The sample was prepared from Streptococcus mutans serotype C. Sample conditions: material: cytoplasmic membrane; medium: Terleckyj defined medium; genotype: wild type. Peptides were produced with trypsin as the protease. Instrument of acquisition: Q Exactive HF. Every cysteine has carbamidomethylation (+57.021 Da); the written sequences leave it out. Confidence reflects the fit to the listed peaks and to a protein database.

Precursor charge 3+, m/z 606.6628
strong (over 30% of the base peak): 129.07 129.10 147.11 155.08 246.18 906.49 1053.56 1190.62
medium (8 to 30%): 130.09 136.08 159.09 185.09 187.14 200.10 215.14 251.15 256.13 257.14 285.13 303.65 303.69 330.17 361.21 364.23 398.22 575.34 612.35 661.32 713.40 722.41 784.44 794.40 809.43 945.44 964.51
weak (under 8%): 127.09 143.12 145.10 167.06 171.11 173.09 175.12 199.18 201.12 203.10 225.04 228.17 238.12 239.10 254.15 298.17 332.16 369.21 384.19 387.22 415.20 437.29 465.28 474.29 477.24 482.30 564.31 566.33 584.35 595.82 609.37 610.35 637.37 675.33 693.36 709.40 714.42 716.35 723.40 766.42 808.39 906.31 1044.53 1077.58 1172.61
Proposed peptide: GAATTLLHFPSFTIDVK
How sure: 0.99
Could also be: none close
Modified residues: none | Chemical formula: C85H132N20O24 | Theoretical neutral mass: 1816.9723 Da | Precursor error: -3.2 ppm | Explained intensity: 69% | Cleavages seen: 12 of 16 | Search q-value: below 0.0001 | Source protein: Primosomal protein DnaI (dnaI, A0AAX1K212) | Residues whose order the peaks leave open: G1-A2, T4-L7
Peak assignments:
* 906.49 = y8
* 129.07 = b2
* 246.18 = y2
* 129.10 = y1-H2O
* 1053.56 = y9
* 147.11 = y1
* 155.08 = int AT-H2O
* 1190.62 = y10
* 661.32 = int PSFTID
* 130.09 = y1-NH3
* 285.13 = int HF
* 200.10 = b3
* 361.21 = y3
* 251.15 = int LH
* 187.14 = int TL-CO
* 809.43 = y7
* 722.41 = y6
* 185.09 = int PS
* 215.14 = int TL
* 330.17 = int TID
* 364.23 = int LLH
* 257.14 = int HF-CO
* 575.34 = y5
* 465.28 = int TLLH
* 145.10 = int AT-CO
* 595.82 = y10++
* 173.09 = int AT
* 474.29 = y4
* 1172.61 = y10-H2O
* 228.17 = y2-H2O
* 387.22 = int ATTL
* 384.19 = b5-H2O
* 610.35 = b7-H2O
* 477.24 = int FTID
* 203.10 = int TT